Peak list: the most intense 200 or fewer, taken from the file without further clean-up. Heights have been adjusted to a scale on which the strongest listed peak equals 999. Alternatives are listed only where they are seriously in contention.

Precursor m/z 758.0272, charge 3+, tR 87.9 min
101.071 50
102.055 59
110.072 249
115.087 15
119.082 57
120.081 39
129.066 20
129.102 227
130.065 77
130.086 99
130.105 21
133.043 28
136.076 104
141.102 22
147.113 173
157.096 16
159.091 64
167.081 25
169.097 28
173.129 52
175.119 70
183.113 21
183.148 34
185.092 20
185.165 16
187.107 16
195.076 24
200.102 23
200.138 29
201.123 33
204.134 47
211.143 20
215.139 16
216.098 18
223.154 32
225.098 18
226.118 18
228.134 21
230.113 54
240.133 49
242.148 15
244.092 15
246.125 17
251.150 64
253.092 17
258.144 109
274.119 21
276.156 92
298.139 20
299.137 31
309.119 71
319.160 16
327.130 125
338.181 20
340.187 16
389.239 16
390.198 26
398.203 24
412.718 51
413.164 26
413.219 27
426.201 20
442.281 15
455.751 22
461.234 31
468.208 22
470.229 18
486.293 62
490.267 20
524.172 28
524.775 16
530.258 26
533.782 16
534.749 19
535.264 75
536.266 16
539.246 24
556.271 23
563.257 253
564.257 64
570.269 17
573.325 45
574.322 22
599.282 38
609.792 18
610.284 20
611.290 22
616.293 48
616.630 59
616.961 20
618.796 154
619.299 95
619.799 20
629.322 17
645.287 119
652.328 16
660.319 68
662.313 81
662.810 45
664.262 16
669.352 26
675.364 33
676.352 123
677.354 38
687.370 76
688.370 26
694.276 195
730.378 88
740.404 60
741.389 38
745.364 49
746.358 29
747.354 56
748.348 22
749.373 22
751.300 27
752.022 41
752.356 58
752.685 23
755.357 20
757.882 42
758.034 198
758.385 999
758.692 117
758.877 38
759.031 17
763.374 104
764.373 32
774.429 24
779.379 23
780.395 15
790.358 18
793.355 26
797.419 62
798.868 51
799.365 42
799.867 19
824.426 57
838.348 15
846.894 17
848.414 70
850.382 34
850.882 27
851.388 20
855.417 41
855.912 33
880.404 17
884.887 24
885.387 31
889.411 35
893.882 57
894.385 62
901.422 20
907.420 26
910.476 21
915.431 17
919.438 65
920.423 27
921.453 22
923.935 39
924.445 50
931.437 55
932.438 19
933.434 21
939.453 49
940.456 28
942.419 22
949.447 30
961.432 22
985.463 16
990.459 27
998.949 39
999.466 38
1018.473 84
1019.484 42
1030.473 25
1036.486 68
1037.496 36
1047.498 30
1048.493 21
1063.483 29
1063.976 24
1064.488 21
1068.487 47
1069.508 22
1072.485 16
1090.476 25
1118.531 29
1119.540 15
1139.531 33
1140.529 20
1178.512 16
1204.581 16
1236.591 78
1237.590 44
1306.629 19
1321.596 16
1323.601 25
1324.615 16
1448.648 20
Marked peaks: y1 +K 147.11; y2 +E 276.16; y3 +I 389.24; y4 +P 486.29; y5 +S 573.33; y6 +N 687.37; y7 +H 824.43; y7²⁺ 412.72; y8 +D 939.45; y8²⁺ 470.23; y9 +E 1068.49; y9²⁺ 534.75; y10 +A 1139.53; y10²⁺ 570.27; y11 +P 1236.59; y11²⁺ 618.80; y12²⁺ +S 662.31; y13²⁺ +W 755.36; y14²⁺ +S 798.87; y15²⁺ +L 855.42; y16²⁺ +H 923.94; b3 +(pyro)-QSQ 327.13; b4 +V 426.20; b5 +H 563.26; b7 +LS 763.37; b8 +W 949.45; b9 +S 1036.49; b11 +PA 1204.58; b13 +ED 1448.65; b14²⁺ +H 793.36; b15²⁺ +N 850.38; b17²⁺ +SP 942.42; b19²⁺ +IE 1063.48; y1-H2O 129.10; y1-NH3 130.09; y2-H2O 258.14; y6-H2O 669.35; y11-H2O²⁺ 609.79; y11-NH3²⁺ 610.28; y14-NH3²⁺ 790.36; y15-NH3²⁺ 846.89; y16-NH3²⁺ 915.43; b3-H2O 309.12; b7-H2O 745.36; b8-H2O 931.44; b9-H2O 1018.47; b16-H2O²⁺ 884.89; b16-NH3²⁺ 885.39; a3 299.14; a4 398.20; a5 535.26; a8 921.45; precursor-H2O³⁺ 752.02; int PA-CO 141.10; int SP-CO 157.10; int SP-H2O 167.08; int PA 169.10; int LS-CO 173.13; int LS-H2O 183.11; int PI-CO 183.15; int SP 185.09; int LS 201.12; int PI 211.14; int SQ 216.10; int HL-CO 223.15; int DH-CO 225.10; int SW-CO 246.13; int HL 251.15; int DH 253.09; int SW 274.12; int PAE 298.14; int HLS 338.18; int PIE 340.19; int PAED 413.16; imm Q 101.07; imm E 102.06; imm H 110.07; imm W 159.09; y1-H2O+i 130.11; y7²⁺+i 413.22; a5+i 536.27; b5+i 564.26; y11²⁺+i 619.30; y11²⁺+2i 619.80; y12²⁺+i 662.81; y6+i 688.37; precursor-H2O³⁺+i 752.36; precursor-H2O³⁺+2i 752.69; b7+i 764.37; y14²⁺+i 799.37; y14²⁺+2i 799.87; b15²⁺+i 850.88; b15²⁺+2i 851.39; y15²⁺+i 855.91; y16²⁺+i 924.45; b8-H2O+i 932.44; b8-H2O+2i 933.43; y8+i 940.46; b9-H2O+i 1019.48; b9+i 1037.50; b19²⁺+i 1063.98; y10+i 1140.53; y11+i 1237.59
First choice: (pyro)-QSQVHLSWSPAEDHNSPIEK 0.99
Formula: C99H146N28O34
Calculated mass: 2271.0556 Da
Mass error: +1.8 ppm
Source protein: Neural cell adhesion molecule L1 (L1cam, P11627)
Location: 627-646
Protein's organism: Mus musculus
Observed mass: 2271.060 Da
Stretches of unproven order: Q1-Q3
Probable co-eluting peptide: QVQEAIAGISSAAQATSPTDEAK (3+), giving b2 228.13; b5 556.27; y6 660.32; y7 747.35; b8 797.42; y9 919.44; y10 1047.50; y11 1118.53

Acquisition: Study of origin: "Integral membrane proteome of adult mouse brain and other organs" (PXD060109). Sample from Mus musculus. The proteins underwent trypsin digestion.